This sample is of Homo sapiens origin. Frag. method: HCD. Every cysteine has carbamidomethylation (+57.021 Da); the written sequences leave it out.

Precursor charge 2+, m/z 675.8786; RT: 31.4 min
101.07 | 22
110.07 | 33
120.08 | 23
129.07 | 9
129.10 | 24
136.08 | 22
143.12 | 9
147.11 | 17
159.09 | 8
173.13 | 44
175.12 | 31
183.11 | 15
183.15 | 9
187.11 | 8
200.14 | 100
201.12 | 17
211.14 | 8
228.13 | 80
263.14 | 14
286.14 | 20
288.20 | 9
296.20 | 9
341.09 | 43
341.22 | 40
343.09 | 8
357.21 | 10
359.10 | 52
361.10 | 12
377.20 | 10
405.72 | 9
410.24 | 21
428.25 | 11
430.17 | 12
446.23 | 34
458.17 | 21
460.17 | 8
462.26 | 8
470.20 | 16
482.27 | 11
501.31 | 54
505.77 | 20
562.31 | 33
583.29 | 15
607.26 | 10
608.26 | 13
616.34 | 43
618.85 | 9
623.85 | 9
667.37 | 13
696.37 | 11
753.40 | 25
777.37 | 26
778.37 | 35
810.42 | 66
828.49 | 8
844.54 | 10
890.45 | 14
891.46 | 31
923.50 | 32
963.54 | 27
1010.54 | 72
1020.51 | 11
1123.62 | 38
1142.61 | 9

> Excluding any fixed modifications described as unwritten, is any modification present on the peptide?
Yes. Modification list: deamidation on N8.

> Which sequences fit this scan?
NLLSLGHN[Deamidated]NIVR, confident, 98%

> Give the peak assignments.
{"110.07": "H immonium", "173.13": "int(LS-CO)", "175.12": "y1", "183.11": "int(LS-H2O)", "200.14": "a2", "201.12": "int(LS)", "228.13": "b2", "341.22": "b3", "377.20": "y6++", "405.72": "y7++", "410.24": "b4-H2O", "428.25": "b4", "462.26": "y8++", "501.31": "y4", "505.77": "y9++", "562.31": "y10++", "616.34": "y5", "618.85": "y11++", "753.40": "y6", "810.42": "y7", "923.50": "y8", "1010.54": "y9", "1123.62": "y10"}

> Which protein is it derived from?
Cleavage stimulation factor subunit 1 (CSTF1, Q05048), residues 390 to 401.

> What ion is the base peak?
The ion at m/z 200.14 is a2, corresponding to the first 2 residues (NL), charge 1+, minus CO.

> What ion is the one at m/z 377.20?
m/z 377.20 is due to y6++, that is, the last 6 residues (HNNIVR), charge 2+.